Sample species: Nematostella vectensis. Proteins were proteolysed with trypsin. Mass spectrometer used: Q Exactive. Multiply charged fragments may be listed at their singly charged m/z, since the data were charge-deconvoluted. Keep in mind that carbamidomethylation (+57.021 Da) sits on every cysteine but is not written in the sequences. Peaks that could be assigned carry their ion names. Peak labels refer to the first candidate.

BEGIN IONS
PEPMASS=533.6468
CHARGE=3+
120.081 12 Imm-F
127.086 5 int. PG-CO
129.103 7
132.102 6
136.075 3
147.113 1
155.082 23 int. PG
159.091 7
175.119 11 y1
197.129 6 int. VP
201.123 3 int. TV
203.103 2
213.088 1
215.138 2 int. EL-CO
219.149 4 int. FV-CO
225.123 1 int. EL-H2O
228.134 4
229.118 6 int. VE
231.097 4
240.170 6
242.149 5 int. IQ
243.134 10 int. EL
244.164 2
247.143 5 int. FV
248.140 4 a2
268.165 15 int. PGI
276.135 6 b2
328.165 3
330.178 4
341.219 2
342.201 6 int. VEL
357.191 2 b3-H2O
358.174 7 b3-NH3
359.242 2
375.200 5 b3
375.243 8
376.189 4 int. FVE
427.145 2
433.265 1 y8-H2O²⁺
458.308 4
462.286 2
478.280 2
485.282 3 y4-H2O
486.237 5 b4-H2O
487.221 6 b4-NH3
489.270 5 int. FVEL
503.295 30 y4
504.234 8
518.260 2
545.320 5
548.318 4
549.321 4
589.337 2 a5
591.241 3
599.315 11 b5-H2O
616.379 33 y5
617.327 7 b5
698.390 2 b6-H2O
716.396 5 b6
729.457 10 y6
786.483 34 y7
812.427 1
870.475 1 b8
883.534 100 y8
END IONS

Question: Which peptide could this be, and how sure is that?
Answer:
1. QFVELVPGIIQTVR (very high)

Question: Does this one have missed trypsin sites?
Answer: No.

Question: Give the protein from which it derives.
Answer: Importin-5 (NEMVEDRAFT_v1g235624, A7SKV7), residues 195 to 208.